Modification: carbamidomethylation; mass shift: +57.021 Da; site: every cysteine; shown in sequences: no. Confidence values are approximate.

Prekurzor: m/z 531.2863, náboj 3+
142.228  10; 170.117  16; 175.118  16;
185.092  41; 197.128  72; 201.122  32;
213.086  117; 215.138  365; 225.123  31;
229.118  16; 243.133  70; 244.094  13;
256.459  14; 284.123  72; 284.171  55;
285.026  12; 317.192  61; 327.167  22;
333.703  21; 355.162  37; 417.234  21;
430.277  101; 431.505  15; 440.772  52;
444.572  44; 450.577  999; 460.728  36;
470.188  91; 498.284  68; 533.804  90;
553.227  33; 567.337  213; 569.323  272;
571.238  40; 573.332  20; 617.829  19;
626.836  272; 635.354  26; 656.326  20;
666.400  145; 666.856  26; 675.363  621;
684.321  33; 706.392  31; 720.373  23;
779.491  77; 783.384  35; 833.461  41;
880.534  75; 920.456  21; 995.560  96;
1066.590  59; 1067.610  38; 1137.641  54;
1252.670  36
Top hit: EIPDAADTLVHLAAR
Assignment confidence: high
Formula: C69H114N20O23 | Mass error: +0.3 ppm | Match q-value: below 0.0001 | From protein: UDP-glucose 4-epimerase (galE, A0A0D8FXQ9) | Residues: 75-89 | Species: Ferrimicrobium acidiphilum | Measured neutral mass: 1590.837 Da | Residues the ladder does not order: E1-I2
Fragment assignments: y1 (175.118) | y3 (317.192) | y4 (430.277) | y5 (567.337) | y5++ (284.171) | y6 (666.400) | y6++ (333.703) | y7 (779.491) | y8 (880.534) | y8++ (440.772) | y9 (995.560) | y9++ (498.284) | y10 (1066.590) | y10++ (533.804) | y11 (1137.641) | y11++ (569.323) | y12 (1252.670) | y12++ (626.836) | y13++ (675.363) | y13+++ (450.577) | b2 (243.133) | y12-H2O++ (617.829) | y13-NH3++ (666.856) | b2-H2O (225.123) | a2 (215.138) | internal PD-CO (185.092) | internal PD (213.086) | internal PDA (284.123) | internal PDAA (355.162) | internal PDAAD (470.188) | internal PDAADT (571.238)

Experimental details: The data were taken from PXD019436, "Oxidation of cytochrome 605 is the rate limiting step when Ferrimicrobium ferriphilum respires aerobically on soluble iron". Material from Ferrimicrobium acidiphilum DSM 19497 was analysed. Conditions of this sample: strain: DSM 19497; material: cells. Proteins were proteolysed with trypsin. Tandem mass spectra were obtained on Orbitrap Fusion by means of HCD fragmentation.